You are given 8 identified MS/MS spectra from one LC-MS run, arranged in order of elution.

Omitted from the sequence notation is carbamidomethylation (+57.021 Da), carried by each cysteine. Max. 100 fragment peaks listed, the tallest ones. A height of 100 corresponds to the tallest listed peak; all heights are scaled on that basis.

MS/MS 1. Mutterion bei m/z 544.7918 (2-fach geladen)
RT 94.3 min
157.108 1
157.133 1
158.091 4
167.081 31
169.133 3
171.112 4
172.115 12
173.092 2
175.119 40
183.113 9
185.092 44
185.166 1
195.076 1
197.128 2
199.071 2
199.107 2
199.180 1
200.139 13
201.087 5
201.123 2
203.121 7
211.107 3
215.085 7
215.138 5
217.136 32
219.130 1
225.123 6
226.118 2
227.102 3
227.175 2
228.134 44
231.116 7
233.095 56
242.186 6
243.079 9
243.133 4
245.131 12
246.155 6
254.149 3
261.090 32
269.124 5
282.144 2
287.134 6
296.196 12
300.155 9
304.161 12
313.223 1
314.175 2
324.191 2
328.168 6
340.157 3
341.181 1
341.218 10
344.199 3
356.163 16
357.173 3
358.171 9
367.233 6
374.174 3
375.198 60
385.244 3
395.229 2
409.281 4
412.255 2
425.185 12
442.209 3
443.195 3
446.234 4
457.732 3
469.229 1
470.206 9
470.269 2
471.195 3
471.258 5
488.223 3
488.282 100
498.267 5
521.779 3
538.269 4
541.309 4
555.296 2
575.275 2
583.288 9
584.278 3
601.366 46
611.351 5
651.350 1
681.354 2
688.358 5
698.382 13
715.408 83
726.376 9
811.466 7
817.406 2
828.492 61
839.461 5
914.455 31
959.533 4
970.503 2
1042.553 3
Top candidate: EMLNILAER
Certainty: 0.99
Other candidates: -
From protein: Aspartate-semialdehyde dehydrogenase (asd, Q5LM52)
Marked peaks:
  157.108 y(1)-H2O
  158.091 y(1)-NH3
  173.092 AE-CO internal
  175.119 y(1)
  199.180 IL-CO internal
  200.139 LN-CO internal
  201.087 AE internal
  227.175 IL internal
  228.134 LN internal
  233.095 a(2)
  243.079 b(2)-H2O
  261.090 b(2)
  287.134 y(2)-NH3
  304.161 y(2)
  341.218 LNI internal
  356.163 b(3)-H2O
  358.171 y(3)-NH3
  374.174 b(3)
  375.198 y(3)
  412.255 NILA internal
  470.206 b(4)-H2O
  470.269 y(4)-H2O
  471.195 b(4)-NH3
  471.258 y(4)-NH3
  488.282 y(4)
  583.288 b(5)-H2O
  584.278 b(5)-NH3
  601.366 y(5)
  698.382 y(6)-NH3
  715.408 y(6)
  811.466 y(7)-NH3
  828.492 y(7)
  914.455 b(8)
  959.533 y(8)
Probably co-isolated: MLMVLKPELEAEAR, 3+, precursor 543.96. Ions: b(2) 245.131, y(2) 246.155, y(4) 446.234, y(5) 575.275, y(6) 688.358, y(7) 817.406, y(9) 1042.553

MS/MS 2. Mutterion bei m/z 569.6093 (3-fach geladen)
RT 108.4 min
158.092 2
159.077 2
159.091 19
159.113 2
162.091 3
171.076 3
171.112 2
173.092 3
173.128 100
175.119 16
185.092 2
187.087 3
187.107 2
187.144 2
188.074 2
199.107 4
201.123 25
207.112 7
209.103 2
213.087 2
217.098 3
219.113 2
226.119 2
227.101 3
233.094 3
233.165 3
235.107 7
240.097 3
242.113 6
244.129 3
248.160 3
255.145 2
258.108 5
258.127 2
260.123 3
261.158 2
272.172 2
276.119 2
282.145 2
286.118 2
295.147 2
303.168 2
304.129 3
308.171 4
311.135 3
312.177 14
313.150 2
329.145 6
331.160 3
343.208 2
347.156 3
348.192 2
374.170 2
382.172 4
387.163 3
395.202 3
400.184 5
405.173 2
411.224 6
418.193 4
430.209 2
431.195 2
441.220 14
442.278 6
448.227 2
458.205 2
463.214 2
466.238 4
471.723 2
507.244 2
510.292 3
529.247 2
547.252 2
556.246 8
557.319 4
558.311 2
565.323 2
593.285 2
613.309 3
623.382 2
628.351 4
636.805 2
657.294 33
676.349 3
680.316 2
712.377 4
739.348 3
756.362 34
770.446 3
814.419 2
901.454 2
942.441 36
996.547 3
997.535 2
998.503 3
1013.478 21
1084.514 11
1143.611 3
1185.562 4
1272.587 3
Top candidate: SLFSSTAAWVTDEHR
Certainty: 0.99
Other candidates: -
From protein: Acyl-CoA dehydrogenase (acdA-2, Q5LVW3)
Marked peaks:
  158.092 y(1)-NH3
  159.091 imm. W
  173.092 TA internal
  173.128 a(2)
  175.119 y(1)
  201.123 b(2)
  207.112 FS-CO internal
  217.098 FS-H2O internal
  226.119 TAA-H2O internal
  233.165 LF-CO internal
  235.107 FS internal
  242.113 STA-H2O internal
  244.129 TAA internal
  258.108 SST-H2O internal
  260.123 STA internal
  261.158 LF internal
  276.119 SST internal
  295.147 y(2)-NH3
  312.177 y(2)
  331.160 STAA internal
  347.156 SSTA internal
  348.192 b(3)
  430.209 TAAW internal
  441.220 y(3)
  463.214 y(7)-NH3 2+
  471.723 y(7) 2+
  507.244 y(8) 2+
  556.246 y(4)
  593.285 y(10) 2+
  636.805 y(11) 2+
  657.294 y(5)
  680.316 y(12) 2+
  756.362 y(6)
  942.441 y(7)
  1013.478 y(8)
  1084.514 y(9)
  1185.562 y(10)
  1272.587 y(11)
Probably co-isolated: VSAVHAFPEFLVYTK, 3+, precursor 569.97. Ions: b(2) 187.107, y(2) 248.160, y(3) 411.224, y(4) 510.292, b(7) 712.377, y(6) 770.446, y(9) 1143.611

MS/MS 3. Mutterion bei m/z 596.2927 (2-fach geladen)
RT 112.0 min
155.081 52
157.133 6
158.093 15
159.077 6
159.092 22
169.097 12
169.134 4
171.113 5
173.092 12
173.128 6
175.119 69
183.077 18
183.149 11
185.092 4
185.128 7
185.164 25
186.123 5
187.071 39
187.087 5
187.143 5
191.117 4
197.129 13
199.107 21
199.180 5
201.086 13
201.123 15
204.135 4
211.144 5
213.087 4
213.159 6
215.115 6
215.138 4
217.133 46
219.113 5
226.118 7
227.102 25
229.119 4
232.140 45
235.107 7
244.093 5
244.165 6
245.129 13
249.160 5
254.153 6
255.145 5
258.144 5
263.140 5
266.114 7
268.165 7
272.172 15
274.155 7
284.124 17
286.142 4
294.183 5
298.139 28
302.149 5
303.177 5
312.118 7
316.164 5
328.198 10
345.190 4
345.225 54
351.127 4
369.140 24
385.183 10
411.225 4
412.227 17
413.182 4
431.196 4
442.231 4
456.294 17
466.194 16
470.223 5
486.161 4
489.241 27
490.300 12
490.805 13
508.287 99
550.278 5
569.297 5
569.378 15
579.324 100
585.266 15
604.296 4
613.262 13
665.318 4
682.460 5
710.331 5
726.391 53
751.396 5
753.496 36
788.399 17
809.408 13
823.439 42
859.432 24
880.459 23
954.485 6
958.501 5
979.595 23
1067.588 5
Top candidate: (-17.03)-QAEGPFAYLGR
Certainty: 0.99
Other candidates: -
From protein: Na(+)-translocating NADH-quinone reductase subunit A (nqrA, Q5LLJ1)
Marked peaks:
  155.081 a(2)
  158.093 y(1)-NH3
  159.077 EG-CO internal
  171.113 LG internal
  173.092 AE-CO internal
  175.119 y(1)
  183.077 b(2)
  187.071 EG internal
  191.117 FA-CO internal
  201.086 AE internal
  215.115 y(2)-NH3
  217.133 PF-CO internal
  219.113 FA internal
  232.140 y(2)
  235.107 AY internal
  245.129 PF internal
  284.124 a(3)
  302.149 GPF internal
  312.118 b(3)
  316.164 PFA internal
  328.198 y(3)-NH3
  345.225 y(3)
  351.127 b(4)-H2O
  369.140 b(4)
  412.227 y(7) 2+
  466.194 b(5)
  508.287 y(4)
  579.324 y(5)
  585.266 a(6)
  613.262 b(6)
  726.391 y(6)
  823.439 y(7)
  880.459 y(8)

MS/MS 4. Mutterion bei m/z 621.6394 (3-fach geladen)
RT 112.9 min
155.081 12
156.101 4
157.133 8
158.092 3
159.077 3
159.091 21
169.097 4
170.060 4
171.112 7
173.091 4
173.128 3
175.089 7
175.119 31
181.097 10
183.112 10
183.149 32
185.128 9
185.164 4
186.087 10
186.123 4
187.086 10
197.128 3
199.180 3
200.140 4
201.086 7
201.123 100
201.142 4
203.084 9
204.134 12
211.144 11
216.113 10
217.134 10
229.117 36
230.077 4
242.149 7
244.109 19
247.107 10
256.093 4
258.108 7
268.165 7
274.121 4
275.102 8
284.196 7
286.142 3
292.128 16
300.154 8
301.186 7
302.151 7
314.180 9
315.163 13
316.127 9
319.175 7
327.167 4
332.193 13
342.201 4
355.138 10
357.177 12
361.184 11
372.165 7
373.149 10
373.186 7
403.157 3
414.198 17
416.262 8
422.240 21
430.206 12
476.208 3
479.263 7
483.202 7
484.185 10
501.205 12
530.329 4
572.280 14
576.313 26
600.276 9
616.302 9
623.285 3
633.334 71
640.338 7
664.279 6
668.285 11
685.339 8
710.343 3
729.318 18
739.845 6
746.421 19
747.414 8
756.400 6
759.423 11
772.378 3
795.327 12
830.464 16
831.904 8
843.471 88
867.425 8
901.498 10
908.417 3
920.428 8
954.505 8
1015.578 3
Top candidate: DIQGWEYQPLGPFQGK
Certainty: 0.99
Other candidates: -
From protein: fumarylacetoacetase (hmgB, Q5LVL5)
Marked peaks:
  155.081 GP internal
  158.092 QG-CO internal
  159.091 imm. W
  171.112 LG internal
  183.149 PL-CO internal
  186.087 QG internal
  186.123 y(2)-H2O
  201.123 a(2)
  204.134 y(2)
  211.144 PL internal
  216.113 GW-CO internal
  229.117 b(2)
  242.149 IQ internal
  244.109 GW internal
  268.165 PLG internal
  292.128 YQ internal
  302.151 GPF internal
  314.180 y(3)-H2O
  315.163 y(3)-NH3
  316.127 WE internal
  332.193 y(3)
  355.138 GWE-H2O internal
  357.177 b(3)
  372.165 QGW internal
  373.149 GWE internal
  373.186 PFQ internal
  414.198 b(4)
  422.240 y(8) 2+
  430.206 GPFQ internal
  479.263 y(4)
  501.205 QGWE internal
  572.280 a(5)
  576.313 y(5)
  600.276 b(5)
  616.302 y(6)-NH3
  633.334 y(6)
  729.318 b(6)
  746.421 y(7)
  843.471 y(8)
  954.505 y(9)-NH3

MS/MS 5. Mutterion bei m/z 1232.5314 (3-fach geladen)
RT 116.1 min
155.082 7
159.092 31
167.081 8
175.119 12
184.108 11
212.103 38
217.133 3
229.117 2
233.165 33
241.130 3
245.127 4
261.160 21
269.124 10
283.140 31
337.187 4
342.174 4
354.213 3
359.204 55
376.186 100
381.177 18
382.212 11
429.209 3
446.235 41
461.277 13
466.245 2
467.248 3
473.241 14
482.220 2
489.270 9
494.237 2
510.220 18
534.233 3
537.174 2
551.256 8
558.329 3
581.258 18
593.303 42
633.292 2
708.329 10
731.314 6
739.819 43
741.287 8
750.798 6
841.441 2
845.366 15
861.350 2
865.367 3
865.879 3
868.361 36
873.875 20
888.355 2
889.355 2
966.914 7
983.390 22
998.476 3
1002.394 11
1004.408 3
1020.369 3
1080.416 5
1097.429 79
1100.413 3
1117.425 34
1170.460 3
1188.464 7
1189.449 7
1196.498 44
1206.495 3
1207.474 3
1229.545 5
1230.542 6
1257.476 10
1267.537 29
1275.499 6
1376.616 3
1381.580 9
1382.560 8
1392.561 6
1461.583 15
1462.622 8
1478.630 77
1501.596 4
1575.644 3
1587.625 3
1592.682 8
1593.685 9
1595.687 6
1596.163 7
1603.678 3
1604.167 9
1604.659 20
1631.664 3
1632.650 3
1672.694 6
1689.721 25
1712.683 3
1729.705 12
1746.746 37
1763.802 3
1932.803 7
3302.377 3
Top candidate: FIDLPPGEEACFNDASWGPNPNAVNDCDFSPSR
Certainty: 0.99
Other candidates: -
From protein: Glycine betaine/proline ABC transporter, periplasmic substrate-binding protein (SPO1131, Q5LUC3)
Marked peaks:
  155.082 PG internal
  159.092 imm. W
  175.119 y(1)
  184.108 PN-CO internal
  212.103 PN internal
  229.117 ID internal
  233.165 a(2)
  245.127 y(2)-NH3
  261.160 b(2)
  269.124 GPN internal
  283.140 PNA internal
  342.174 y(3)-NH3
  359.204 y(3)
  376.186 b(3)
  381.177 PPGE internal
  429.209 y(4)-NH3
  446.235 y(4)
  461.277 a(4)
  489.270 b(4)
  494.237 PNPNA internal
  510.220 PPGEE internal
  537.174 CFND internal
  581.258 PPGEEA internal
  593.303 y(5)
  708.329 y(6)
  739.819 y(13) 2+
  845.366 y(15) 2+
  865.367 y(16)-NH3 2+
  868.361 y(7)
  873.875 y(16) 2+
  966.914 y(17) 2+
  983.390 y(8)
  998.476 b(9)
  1097.429 y(9)
  1196.498 y(10)
  1229.545 b(11)
  1230.542 b(11) M+1
  1267.537 y(11)
  1376.616 b(12)
  1381.580 y(12)
  1478.630 y(13)
  1575.644 y(14)-NH3
  1592.682 y(14)
  1593.685 y(14) M+1
  1604.167 y(29) 2+
  1604.659 y(29) 2+ M+1
  1672.694 y(15)-NH3
  1689.721 y(15)
  1729.705 y(16)-NH3
  1746.746 y(16)
  3302.377 y(30)-H2O

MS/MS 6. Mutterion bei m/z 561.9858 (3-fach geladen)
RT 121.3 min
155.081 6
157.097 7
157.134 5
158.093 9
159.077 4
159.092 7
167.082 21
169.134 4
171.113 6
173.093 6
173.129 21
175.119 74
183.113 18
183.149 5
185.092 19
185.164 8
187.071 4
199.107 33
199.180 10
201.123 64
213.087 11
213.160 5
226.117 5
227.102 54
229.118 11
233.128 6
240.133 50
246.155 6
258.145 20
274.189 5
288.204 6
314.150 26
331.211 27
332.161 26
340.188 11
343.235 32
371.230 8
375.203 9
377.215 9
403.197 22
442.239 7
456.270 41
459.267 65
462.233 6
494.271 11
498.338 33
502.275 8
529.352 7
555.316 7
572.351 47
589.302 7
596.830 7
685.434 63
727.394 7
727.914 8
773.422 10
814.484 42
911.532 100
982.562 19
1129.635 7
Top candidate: VTGIPSFAPELLQGVR
Certainty: 0.99
Other candidates: -
From protein: Peptide chain release factor 3 (prfC, Q5LQ01)
Marked peaks:
  157.097 GV internal
  158.093 y(1)-NH3
  159.077 TG internal
  167.082 PS-H2O internal
  171.113 GI internal
  173.129 a(2)
  175.119 y(1)
  183.113 b(2)-H2O
  185.092 PS internal
  199.107 PE-CO internal
  201.123 b(2)
  227.102 PE internal
  240.133 b(3)-H2O
  258.145 b(3)
  274.189 y(2)
  314.150 PSF-H2O internal
  331.211 y(3)
  332.161 PSF internal
  340.188 PEL internal
  343.235 a(4)
  371.230 b(4)
  403.197 PSFA internal
  442.239 y(4)-NH3
  456.270 y(8) 2+
  459.267 y(4)
  555.316 b(6)
  572.351 y(5)
  685.434 y(6)
  773.422 b(8)
  814.484 y(7)
  911.532 y(8)
  982.562 y(9)
  1129.635 y(10)

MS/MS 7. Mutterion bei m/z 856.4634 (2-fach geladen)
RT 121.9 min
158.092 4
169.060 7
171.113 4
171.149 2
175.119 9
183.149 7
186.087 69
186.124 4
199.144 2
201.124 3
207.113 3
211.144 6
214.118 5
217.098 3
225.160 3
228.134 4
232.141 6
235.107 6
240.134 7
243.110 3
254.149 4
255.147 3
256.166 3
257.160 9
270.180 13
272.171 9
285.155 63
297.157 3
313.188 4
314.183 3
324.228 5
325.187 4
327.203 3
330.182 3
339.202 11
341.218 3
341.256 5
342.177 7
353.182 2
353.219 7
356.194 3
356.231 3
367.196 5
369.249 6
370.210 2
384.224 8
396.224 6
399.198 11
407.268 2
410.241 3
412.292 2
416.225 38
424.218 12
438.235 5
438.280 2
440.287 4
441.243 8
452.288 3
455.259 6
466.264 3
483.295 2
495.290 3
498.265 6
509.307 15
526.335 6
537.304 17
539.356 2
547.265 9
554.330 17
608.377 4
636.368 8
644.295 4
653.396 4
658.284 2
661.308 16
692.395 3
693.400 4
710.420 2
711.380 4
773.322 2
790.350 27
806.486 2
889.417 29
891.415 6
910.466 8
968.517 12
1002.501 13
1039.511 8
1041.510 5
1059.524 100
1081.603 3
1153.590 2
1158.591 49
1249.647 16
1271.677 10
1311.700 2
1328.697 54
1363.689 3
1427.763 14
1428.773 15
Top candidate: ANVVGLVGLVENMPSGR
Certainty: 0.98
Other candidates: -
From protein: Probable cytosol aminopeptidase (pepA, Q5LQN5)
Marked peaks:
  158.092 a(2)
  169.060 b(2)-NH3
  171.113 GL internal
  171.149 VV-CO internal
  175.119 y(1)
  186.087 b(2)
  186.124 NV-CO internal
  199.144 VV internal
  214.118 NV internal
  232.141 y(2)
  256.166 VVG internal
  257.160 a(3)
  270.180 VGL internal
  285.155 b(3)
  313.188 NVV internal
  327.203 GLVG internal
  356.231 a(4)
  367.196 b(4)-NH3
  369.249 VVGL internal
  370.210 NVVG internal
  384.224 b(4)
  399.198 y(4)-NH3
  416.225 y(4)
  424.218 b(5)-NH3
  441.243 b(5)
  526.335 a(6)
  537.304 b(6)-NH3
  547.265 y(5)
  554.330 b(6)
  636.368 b(7)-NH3
  653.396 b(7)
  661.308 y(6)
  710.420 b(8)
  773.322 y(7)-NH3
  790.350 y(7)
  889.417 y(8)
  1002.501 y(9)
  1041.510 y(10)-H2O
  1059.524 y(10)
  1158.591 y(11)
  1271.677 y(12)
  1328.697 y(13)
  1427.763 y(14)
  1428.773 y(14) M+1
Probably co-isolated: ASGSMLEPIQVEAYGQMTPINQIGTVNVPEPR, 4+, precursor 857.43. Ions: y(2) 272.171, y(4) 498.265, y(6) 711.380, y(9) 968.517, y(10) 1081.603

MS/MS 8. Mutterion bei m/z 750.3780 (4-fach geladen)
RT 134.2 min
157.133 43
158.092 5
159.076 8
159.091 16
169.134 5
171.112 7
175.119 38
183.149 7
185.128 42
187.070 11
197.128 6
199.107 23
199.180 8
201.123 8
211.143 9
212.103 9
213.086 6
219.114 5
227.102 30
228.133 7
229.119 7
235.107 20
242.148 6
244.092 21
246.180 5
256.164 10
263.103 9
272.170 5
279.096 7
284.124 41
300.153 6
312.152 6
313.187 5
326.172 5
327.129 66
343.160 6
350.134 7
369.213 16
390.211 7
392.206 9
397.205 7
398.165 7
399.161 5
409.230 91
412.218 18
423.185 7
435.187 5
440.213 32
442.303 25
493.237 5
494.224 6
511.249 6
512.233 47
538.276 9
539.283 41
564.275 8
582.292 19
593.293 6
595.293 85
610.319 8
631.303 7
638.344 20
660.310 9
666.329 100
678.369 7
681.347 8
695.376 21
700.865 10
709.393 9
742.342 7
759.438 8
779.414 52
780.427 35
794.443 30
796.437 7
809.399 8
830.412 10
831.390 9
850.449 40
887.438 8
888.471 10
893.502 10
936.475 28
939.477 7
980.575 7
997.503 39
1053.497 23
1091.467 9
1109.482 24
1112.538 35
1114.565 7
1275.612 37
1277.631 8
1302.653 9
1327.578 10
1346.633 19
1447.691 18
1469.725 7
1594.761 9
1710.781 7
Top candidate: ALAPNDLVVPEGLDFTAYDFALAGEPHR
Certainty: 0.99
Other candidates: -
From protein: Uncharacterized protein (SPO0355, Q5LXD5)
Marked peaks:
  157.133 a(2)
  158.092 y(1)-NH3
  159.076 EG-CO internal
  169.134 VP-CO internal
  171.112 GL internal
  175.119 y(1)
  185.128 b(2)
  187.070 EG internal
  197.128 VP internal
  199.107 PE-CO internal
  201.123 DL-CO internal
  212.103 PN internal
  219.114 FA internal
  227.102 PE internal
  229.119 DL internal
  235.107 AY internal
  242.148 LAG internal
  256.164 b(3)
  263.103 DF internal
  279.096 YD internal
  284.124 PEG internal
  300.153 EGL internal
  313.187 ALAG internal
  326.172 VPE internal
  327.129 PND internal
  343.160 NDL internal
  350.134 AYD internal
  390.211 y(7) 2+
  392.206 y(3)-NH3
  397.205 PEGL internal
  398.165 APND internal
  409.230 y(3)
  435.187 DFTA internal
  440.213 PNDL internal
  512.233 PEGLD internal
  538.276 y(4)
  539.283 PNDLV internal
  564.275 b(6)-H2O
  582.292 b(6)
  595.293 y(5)
  666.329 y(6)
  695.376 b(7)
  779.414 y(7)
  794.443 b(8)
  850.449 y(8)
  893.502 b(9)
  997.503 y(9)
  1053.497 y(19) 2+
  1112.538 y(10)
  1275.612 y(11)
  1346.633 y(12)
  1447.691 y(13)
  1594.761 y(14)

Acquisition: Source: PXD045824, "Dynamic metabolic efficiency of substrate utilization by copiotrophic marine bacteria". Organisms in this study: Alteromonas macleodii and Ruegeria pomeroyi DSS-3. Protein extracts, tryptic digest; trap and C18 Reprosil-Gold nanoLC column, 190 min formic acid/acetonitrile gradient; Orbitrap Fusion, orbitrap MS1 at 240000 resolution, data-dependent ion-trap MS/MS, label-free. enzyme=trypsin. The spectra were recorded on Orbitrap Fusion.